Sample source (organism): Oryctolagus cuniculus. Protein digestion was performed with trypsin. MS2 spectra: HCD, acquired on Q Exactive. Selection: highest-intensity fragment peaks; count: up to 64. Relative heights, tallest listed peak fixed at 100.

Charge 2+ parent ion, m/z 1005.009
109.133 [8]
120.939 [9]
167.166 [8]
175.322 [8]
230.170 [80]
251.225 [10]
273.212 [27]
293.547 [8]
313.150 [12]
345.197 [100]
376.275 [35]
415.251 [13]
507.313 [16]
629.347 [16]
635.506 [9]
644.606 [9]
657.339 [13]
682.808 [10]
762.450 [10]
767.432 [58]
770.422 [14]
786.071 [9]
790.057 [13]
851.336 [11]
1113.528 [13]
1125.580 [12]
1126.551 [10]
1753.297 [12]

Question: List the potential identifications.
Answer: [TMT6plex]-DPSQIDNNEPYMK[TMT6plex] (high, 99%)

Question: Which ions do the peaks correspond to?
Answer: 230.170 whole tag; 313.150 int PSQ; 345.197 b1+; 376.275 y1+; 507.313 y2+; 629.347 a4+; 657.339 b4+; 767.432 y4+; 770.422 b5+; 1113.528 b8+